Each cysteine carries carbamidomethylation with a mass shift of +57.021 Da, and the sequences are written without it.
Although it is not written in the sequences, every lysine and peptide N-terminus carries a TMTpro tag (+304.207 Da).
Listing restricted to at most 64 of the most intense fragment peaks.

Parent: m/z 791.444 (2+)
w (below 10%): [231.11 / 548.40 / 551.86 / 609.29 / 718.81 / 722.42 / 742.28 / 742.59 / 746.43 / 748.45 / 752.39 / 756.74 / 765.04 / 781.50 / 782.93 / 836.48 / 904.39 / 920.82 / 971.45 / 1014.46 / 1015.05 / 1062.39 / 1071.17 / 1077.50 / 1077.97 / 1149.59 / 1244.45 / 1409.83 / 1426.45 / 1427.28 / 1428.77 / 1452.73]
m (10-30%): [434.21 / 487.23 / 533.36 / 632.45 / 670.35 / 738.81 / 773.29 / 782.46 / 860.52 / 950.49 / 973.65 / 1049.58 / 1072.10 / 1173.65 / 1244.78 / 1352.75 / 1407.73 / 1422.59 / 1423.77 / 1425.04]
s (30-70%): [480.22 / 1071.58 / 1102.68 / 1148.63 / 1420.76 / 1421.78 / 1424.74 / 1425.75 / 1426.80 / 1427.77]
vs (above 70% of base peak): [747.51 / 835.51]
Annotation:
* 434.21 = b1
* 480.22 = y4
* 533.36 = b2
* 609.29 = y5
* 632.45 = b3
* 722.42 = y6
* 747.51 = b4
* 748.45 = b4 M+1
* 782.46 = p-H2O++
* 835.51 = y7
* 836.48 = y7 M+1
* 860.52 = b5
* 950.49 = y8
* 973.65 = b6
* 1049.58 = y9
* 1102.68 = b7
* 1148.63 = y10
* 1149.59 = y10 M+1
* 1173.65 = b8
* 1244.78 = b9
* 1407.73 = b10
Call: EVVDLIEAAYR
Estimated probability: 0.99
PTMs: only the fixed ones
Monoisotopic mass: 1580.8735 Da
Protein: Ornithine cyclodeaminase (KY5_3448c, A0A291QAB3)
Residues: 28-38
Organism: Streptomyces formicae
Precursor neutral mass: 1580.873 Da

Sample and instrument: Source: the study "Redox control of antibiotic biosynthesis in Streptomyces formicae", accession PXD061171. The sample was sourced from Streptomyces formicae. Sample details: material: whole-cell biomass; medium: SFM agar; time: 5 days growth. Cleavage enzyme: trypsin. Precursors were fragmented using CID; instrument: Orbitrap Eclipse. Fragment m/z values are accurate only to about 0.5.